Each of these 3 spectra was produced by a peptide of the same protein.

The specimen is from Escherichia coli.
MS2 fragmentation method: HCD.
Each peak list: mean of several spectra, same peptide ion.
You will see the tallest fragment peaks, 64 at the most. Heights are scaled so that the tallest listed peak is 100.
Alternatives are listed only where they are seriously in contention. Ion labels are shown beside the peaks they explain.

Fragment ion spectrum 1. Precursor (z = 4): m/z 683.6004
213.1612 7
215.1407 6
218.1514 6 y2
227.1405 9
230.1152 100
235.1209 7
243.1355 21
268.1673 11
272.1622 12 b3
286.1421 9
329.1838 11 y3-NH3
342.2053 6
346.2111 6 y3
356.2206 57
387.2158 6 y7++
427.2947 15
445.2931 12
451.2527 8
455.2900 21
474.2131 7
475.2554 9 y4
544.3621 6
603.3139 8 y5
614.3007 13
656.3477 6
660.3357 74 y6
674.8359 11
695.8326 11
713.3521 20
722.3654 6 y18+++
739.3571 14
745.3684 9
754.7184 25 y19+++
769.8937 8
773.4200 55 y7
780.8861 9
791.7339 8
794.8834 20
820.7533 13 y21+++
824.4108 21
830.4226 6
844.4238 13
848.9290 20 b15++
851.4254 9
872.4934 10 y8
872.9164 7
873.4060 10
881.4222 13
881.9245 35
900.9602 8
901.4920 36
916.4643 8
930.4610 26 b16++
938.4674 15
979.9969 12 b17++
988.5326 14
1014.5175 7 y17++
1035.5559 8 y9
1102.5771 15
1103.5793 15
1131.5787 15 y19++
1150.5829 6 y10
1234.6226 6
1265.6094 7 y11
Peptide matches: {"SALPTPHEIRNHLDDYVIGQEQAK": 0.99}

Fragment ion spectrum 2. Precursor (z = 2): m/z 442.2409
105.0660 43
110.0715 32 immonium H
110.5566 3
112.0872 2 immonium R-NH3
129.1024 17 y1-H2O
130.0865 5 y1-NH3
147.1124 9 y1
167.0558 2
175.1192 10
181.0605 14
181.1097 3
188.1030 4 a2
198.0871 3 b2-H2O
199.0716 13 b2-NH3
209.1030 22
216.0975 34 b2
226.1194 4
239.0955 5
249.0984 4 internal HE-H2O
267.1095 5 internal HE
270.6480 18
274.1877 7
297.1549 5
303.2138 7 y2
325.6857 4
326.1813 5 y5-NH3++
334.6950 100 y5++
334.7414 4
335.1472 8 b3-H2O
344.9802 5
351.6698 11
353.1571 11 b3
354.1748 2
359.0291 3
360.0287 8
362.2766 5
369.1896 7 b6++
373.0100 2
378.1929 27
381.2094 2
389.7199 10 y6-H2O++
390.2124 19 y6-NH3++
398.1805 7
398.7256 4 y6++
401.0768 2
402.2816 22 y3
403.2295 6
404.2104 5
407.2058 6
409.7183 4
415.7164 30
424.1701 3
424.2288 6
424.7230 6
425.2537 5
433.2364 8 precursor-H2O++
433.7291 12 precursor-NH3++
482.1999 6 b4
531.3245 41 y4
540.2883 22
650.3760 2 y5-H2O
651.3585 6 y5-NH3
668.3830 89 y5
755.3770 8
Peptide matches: {"SQHEVRK": 0.99}

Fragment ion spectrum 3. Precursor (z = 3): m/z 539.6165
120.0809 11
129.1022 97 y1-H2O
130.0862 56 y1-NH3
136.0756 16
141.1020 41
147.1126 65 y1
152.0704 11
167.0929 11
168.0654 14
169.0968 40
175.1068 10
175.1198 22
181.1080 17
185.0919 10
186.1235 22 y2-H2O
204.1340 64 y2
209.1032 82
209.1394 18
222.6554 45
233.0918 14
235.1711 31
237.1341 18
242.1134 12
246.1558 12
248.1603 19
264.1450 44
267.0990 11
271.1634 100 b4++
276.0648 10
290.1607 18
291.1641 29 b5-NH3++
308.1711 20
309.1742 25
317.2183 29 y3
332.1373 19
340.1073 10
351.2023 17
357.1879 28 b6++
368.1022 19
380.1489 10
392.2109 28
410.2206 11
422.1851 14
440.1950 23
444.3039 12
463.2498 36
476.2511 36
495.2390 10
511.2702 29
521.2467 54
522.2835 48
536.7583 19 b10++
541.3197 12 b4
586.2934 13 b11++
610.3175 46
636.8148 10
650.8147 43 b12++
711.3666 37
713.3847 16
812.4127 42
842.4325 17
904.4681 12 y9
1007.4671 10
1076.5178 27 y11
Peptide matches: {"RLRN(+0.98)GDTSNGVELGK": 0.99}

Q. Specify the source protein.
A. ATP-dependent Clp protease ATP-binding subunit ClpX (clpX, P0A6H1).

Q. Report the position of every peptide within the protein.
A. SQHEVRK (21-27), SALPTPHEIRNHLDDYVIGQEQAK (62-85), RLRNGDTSNGVELGK (98-112).

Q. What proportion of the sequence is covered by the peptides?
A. 46/424 residues (11%).